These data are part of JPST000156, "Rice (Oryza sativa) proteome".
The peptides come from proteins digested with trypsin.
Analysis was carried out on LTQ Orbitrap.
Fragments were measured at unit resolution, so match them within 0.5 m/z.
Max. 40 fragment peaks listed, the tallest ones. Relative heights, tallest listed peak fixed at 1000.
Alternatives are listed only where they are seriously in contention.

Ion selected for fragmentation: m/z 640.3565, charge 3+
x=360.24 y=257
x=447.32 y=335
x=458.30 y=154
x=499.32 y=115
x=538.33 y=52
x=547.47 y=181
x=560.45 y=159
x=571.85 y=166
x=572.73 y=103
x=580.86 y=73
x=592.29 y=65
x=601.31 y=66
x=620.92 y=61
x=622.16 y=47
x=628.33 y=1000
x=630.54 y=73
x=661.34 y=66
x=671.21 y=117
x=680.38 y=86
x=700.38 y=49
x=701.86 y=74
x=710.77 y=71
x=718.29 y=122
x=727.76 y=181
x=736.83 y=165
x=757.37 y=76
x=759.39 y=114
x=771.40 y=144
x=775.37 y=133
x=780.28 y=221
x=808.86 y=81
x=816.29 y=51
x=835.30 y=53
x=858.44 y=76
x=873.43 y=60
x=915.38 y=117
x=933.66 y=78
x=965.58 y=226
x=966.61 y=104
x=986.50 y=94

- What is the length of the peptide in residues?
  21 residues in total.

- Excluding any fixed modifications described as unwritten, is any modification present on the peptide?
  No, none to report.

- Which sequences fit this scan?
  * GKVDVFIGGIGTGGTISGAGR (0.99)

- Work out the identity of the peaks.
  y4 at 360.24, y5 at 447.32, y11-H2O^2 at 458.30, b5 at 499.32, y6 at 560.45, y14-H2O^2 at 571.85, y14^2 at 580.86, b13^2 at 601.31, b14-H2O^2 at 620.92, b6-H2O or y15-H2O^2 at 628.33, y7 at 661.34, b15^2 at 680.38, y8-H2O at 700.38, y16-H2O^2 at 701.86, y16^2 at 710.77, y8 at 718.29, b16^2 at 736.83, y9-H2O at 757.37, b7 at 759.39, y9 at 775.37, b17^2 at 780.28, b18^2 or y18-H2O^2 at 808.86, b9 at 873.43, y11 at 933.66, b10 at 986.50

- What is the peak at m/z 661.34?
  m/z 661.34 represents y7, namely the last 7 residues (TISGAGR), charge 1+.